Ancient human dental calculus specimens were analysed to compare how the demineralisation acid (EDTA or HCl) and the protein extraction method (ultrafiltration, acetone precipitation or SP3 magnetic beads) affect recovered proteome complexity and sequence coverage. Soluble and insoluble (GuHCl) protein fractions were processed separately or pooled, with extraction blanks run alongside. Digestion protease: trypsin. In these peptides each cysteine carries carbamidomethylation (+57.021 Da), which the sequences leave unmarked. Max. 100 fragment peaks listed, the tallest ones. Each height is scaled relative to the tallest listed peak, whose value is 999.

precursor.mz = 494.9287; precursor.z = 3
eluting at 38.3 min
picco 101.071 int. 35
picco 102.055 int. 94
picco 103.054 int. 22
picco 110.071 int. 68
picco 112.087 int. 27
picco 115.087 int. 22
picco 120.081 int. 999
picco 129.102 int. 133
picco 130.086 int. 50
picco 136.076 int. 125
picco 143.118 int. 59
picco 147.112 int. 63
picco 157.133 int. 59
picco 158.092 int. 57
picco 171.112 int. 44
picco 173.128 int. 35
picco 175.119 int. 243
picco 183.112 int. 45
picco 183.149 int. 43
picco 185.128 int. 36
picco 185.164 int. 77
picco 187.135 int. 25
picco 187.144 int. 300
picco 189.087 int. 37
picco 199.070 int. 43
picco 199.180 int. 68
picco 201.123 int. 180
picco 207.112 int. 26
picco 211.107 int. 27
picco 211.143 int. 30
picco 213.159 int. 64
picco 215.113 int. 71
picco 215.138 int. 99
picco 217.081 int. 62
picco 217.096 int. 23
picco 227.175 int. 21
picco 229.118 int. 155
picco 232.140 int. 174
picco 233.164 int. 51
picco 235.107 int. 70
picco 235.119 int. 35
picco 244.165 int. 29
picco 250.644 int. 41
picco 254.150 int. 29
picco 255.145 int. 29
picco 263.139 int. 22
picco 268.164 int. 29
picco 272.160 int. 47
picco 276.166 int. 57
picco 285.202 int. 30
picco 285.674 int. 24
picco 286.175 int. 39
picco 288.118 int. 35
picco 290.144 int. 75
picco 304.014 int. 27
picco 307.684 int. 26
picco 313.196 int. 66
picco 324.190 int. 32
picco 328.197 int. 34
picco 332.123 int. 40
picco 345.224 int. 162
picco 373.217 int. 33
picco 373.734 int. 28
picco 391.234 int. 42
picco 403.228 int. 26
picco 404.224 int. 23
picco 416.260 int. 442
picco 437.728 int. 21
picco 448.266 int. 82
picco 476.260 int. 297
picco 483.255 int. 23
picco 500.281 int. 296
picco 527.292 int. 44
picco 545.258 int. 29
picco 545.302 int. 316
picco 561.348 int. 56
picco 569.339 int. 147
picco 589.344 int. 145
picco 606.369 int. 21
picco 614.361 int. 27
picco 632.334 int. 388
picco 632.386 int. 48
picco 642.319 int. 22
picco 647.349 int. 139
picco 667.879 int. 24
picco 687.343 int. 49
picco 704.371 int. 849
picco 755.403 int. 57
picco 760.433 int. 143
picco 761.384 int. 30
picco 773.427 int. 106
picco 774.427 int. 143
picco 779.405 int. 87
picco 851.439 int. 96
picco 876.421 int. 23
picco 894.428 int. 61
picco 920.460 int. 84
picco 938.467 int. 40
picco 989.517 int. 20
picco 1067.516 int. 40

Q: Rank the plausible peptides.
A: RGVYLDFSEAIGR 0.99

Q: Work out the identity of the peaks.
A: 102.055 is Imm-E; 112.087 is Imm-R-NH3; 120.081 is Imm-F; 136.076 is Imm-Y; 143.118 is internal IG-CO; 157.133 is internal AI-CO; 158.092 is y1-NH3+; 171.112 is internal IG; 175.119 is y1+; 185.128 is internal AI; 189.087 is internal SE-CO; 199.070 is internal SE-H2O; 201.123 is internal LD-CO; 207.112 is internal FS-CO; 215.113 is y2-NH3+; 217.081 is internal SE; 217.096 is internal FS-H2O; 229.118 is internal LD; 232.140 is y2+; 235.107 is internal FS; 263.139 is internal VY; 285.202 is a3+; 288.118 is internal SEA; 313.196 is b3+; 328.197 is y3-NH3+; 345.224 is y3+; 416.260 is y4+; 448.266 is a4+; 476.260 is b4+; 527.292 is y5-H2O+; 545.302 is y5+; 561.348 is a5+; 589.344 is b5+; 632.334 is y6+; 687.343 is b6-NH3+; 704.371 is b6+; 761.384 is y7-H2O+; 779.405 is y7+; 851.439 is b7+; 876.421 is y8-H2O+; 894.428 is y8+; 920.460 is b8-H2O+; 938.467 is b8+; 1067.516 is b9+